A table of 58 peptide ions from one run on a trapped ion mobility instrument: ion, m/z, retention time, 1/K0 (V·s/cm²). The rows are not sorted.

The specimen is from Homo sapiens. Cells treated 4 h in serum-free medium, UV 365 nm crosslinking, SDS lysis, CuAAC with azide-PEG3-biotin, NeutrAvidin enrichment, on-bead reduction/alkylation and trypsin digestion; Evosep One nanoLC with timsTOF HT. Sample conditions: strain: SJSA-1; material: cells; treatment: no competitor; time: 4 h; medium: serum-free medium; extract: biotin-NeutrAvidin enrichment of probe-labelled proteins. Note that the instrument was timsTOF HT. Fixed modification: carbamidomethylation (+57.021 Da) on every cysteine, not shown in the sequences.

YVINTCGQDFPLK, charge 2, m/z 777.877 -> 1/K0 1.106, RT 13.3 min
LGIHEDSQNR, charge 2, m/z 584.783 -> 1/K0 0.898, RT 3.9 min
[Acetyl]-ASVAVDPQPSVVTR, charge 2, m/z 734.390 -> 1/K0 1.076, RT 11.1 min
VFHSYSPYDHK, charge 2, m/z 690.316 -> 1/K0 0.985, RT 5.4 min
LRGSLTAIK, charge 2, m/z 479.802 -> 1/K0 0.903, RT 6.2 min
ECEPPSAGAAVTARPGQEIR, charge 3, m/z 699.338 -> 1/K0 1.043, RT 7.2 min
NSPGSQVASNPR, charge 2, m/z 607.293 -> 1/K0 0.938, RT 3.2 min
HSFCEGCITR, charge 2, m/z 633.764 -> 1/K0 0.950, RT 5.5 min
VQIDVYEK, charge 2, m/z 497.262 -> 1/K0 0.898, RT 7.8 min
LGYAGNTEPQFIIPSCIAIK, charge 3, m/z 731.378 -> 1/K0 0.993, RT 18.6 min
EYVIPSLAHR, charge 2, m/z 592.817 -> 1/K0 0.968, RT 9.4 min
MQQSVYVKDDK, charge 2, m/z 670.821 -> 1/K0 1.002, RT 4.3 min
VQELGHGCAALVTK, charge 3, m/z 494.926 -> 1/K0 0.900, RT 7.2 min
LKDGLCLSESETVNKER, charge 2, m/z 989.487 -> 1/K0 1.188, RT 7.5 min
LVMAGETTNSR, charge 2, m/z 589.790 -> 1/K0 0.925, RT 5.5 min
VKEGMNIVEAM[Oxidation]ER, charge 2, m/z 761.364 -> 1/K0 1.051, RT 7.2 min
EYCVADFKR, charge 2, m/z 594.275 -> 1/K0 0.953, RT 7.3 min
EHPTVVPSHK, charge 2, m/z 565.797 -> 1/K0 0.886, RT 3.0 min
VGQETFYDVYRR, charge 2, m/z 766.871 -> 1/K0 1.121, RT 9.3 min
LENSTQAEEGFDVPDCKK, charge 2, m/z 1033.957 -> 1/K0 1.247, RT 7.6 min
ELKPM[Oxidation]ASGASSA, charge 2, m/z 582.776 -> 1/K0 0.896, RT 3.8 min
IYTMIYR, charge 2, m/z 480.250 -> 1/K0 0.891, RT 9.4 min
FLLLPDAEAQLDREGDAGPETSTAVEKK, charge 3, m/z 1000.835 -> 1/K0 1.241, RT 15.0 min
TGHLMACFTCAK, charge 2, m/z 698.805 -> 1/K0 1.035, RT 8.2 min
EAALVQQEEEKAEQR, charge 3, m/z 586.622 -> 1/K0 0.896, RT 7.0 min
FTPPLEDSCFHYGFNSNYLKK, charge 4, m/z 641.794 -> 1/K0 0.932, RT 14.5 min
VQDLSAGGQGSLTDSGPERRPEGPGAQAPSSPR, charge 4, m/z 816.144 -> 1/K0 0.991, RT 7.3 min
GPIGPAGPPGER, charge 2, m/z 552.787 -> 1/K0 0.917, RT 5.9 min
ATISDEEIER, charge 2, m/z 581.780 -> 1/K0 0.916, RT 6.5 min
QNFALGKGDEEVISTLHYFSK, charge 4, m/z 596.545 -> 1/K0 0.924, RT 17.1 min
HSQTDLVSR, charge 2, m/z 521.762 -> 1/K0 0.885, RT 3.8 min
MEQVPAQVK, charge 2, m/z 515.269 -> 1/K0 0.900, RT 5.6 min
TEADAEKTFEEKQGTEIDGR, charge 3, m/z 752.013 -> 1/K0 0.985, RT 6.9 min
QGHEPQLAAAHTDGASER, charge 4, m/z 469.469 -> 1/K0 0.883, RT 4.2 min
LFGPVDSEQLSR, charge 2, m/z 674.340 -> 1/K0 0.971, RT 11.5 min
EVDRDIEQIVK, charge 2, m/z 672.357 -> 1/K0 1.027, RT 9.3 min
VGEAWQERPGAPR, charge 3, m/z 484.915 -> 1/K0 0.863, RT 6.5 min
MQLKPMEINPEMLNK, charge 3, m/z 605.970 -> 1/K0 0.922, RT 14.1 min
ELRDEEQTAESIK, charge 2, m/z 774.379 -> 1/K0 1.120, RT 6.0 min
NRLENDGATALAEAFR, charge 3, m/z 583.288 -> 1/K0 0.926, RT 13.6 min
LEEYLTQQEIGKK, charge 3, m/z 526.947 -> 1/K0 0.867, RT 7.9 min
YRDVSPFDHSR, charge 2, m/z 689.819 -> 1/K0 0.980, RT 5.8 min
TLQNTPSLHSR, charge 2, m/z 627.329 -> 1/K0 0.946, RT 4.9 min
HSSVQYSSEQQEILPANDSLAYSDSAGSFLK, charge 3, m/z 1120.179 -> 1/K0 1.120, RT 15.2 min
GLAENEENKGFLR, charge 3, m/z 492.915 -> 1/K0 0.881, RT 7.8 min
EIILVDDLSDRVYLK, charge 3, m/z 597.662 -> 1/K0 0.892, RT 17.2 min
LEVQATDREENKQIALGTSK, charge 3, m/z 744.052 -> 1/K0 0.994, RT 7.3 min
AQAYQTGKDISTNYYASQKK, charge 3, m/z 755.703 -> 1/K0 1.030, RT 6.3 min
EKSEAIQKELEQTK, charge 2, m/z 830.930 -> 1/K0 1.139, RT 5.8 min
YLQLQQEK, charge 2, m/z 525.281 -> 1/K0 0.909, RT 6.8 min
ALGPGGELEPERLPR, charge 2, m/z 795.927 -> 1/K0 1.120, RT 9.4 min
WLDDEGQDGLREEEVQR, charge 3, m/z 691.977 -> 1/K0 0.933, RT 9.3 min
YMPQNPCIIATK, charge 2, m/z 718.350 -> 1/K0 1.029, RT 9.3 min
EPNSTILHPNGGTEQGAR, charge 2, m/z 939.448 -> 1/K0 1.171, RT 5.7 min
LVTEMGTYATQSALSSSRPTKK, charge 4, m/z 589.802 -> 1/K0 0.890, RT 9.2 min
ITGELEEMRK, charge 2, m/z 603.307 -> 1/K0 0.944, RT 6.2 min
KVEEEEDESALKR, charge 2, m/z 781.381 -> 1/K0 1.048, RT 3.9 min
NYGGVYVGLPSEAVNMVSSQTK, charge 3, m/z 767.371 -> 1/K0 1.022, RT 17.2 min